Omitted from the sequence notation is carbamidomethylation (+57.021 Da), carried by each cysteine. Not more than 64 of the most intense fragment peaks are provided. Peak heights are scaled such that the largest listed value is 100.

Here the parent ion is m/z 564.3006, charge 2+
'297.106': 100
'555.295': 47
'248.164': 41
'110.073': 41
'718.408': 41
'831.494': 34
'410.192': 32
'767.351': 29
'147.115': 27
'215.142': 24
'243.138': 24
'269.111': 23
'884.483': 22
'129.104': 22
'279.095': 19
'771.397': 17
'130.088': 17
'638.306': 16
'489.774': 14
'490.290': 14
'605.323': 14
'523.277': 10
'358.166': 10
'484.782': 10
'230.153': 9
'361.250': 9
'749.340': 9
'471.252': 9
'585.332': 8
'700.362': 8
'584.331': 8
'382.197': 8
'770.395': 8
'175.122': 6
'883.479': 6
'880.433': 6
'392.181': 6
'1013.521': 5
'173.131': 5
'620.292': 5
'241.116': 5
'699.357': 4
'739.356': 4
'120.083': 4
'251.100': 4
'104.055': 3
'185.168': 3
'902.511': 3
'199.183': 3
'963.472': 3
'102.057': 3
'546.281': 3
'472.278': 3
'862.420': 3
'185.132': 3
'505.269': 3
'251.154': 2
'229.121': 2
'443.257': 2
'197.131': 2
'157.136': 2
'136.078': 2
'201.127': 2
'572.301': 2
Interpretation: [Formyl]-MHILDEITK
Estimated confidence: high
Modified residues: formylation on the N-terminus
Chemical formula: C49H82N12O16S
Calculated monoisotopic mass: 1126.5692 Da
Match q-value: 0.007
Taxon: Brochothrix thermosphacta
Order not fixed by the main ion series: none
Assigned peaks:
  102.057 E immonium
  104.055 M immonium
  110.073 H immonium
  129.104 y_1-H2O
  130.088 y_1-NH3
  147.115 y_1
  197.131 internal IT-H2O
  201.127 internal LD-CO
  215.142 internal IT
  229.121 internal LD
  230.153 y_2-H2O
  243.138 internal EI
  248.164 y_2
  251.154 internal HI
  269.111 a_2
  279.095 b_2-H2O
  297.106 b_2
  358.166 internal LDE
  361.250 y_3
  382.197 a_3
  392.181 b_3-H2O
  410.192 b_3
  471.252 internal ILDE
  484.782 y_8 2+
  490.290 y_4
  505.269 b_4-H2O
  523.277 b_4
  555.295 parent-H2O 2+
  605.323 y_5
  620.292 b_5-H2O
  638.306 b_5
  718.408 y_6
  739.356 a_6
  749.340 b_6-H2O
  767.351 b_6
  831.494 y_7
  862.420 b_7-H2O
  880.433 b_7
  963.472 b_8-H2O

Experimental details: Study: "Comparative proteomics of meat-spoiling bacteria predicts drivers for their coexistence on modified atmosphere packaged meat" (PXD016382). Conditions of this sample: material: bacterial cells; medium: meat simulation medium; time: exponential growth phase. Enzymatic digestion was performed using trypsin. MS/MS on Q Exactive HF-X, fragmentation by HCD.